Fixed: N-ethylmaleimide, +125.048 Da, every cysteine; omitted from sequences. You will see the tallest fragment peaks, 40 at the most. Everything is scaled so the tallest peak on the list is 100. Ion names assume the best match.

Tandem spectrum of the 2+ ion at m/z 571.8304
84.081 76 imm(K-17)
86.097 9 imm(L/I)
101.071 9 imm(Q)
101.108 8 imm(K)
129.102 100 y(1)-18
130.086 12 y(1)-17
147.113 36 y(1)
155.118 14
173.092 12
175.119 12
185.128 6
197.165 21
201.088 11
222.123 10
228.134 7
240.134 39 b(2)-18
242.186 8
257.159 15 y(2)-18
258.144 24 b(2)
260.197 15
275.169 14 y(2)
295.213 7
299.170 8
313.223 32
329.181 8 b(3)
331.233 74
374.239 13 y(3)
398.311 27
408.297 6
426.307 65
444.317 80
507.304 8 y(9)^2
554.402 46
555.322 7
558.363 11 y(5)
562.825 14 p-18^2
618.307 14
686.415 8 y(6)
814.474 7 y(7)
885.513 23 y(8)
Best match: EKAQQALVQK
Chance of being right: 99%
Modified residues: none
Formula: C49H87N15O16
Calculated mass: 1141.6455 Da
Share of listed intensity explained: 47%
Cleavages seen: 8 of 9
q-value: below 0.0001
Source protein: ATP synthase peripheral stalk subunit b, mitochondrial (Atp5pb, P19511)
Species: Rattus norvegicus
Residues the ladder does not order: A6-L7

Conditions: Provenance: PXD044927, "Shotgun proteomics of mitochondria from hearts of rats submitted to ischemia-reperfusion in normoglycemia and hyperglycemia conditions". Sample source (organism): Rattus norvegicus. Study of how hyperglycemia affects heart sensitivity to ischemia-reperfusion. Isolated rat hearts were perfused ex vivo with normoglycemic or hyperglycemic Krebs-Henseleit buffer and submitted to ischemia-reperfusion, and cardiac mitochondria were analysed by label-free shotgun proteomics. The sample: material: cardiac mitochondria; treatment: ex vivo ischemia-reperfusion; medium: hyperglycemic Krebs-Henseleit buffer. Proteolytic enzyme: trypsin. Note that the instrument was Q Exactive HF.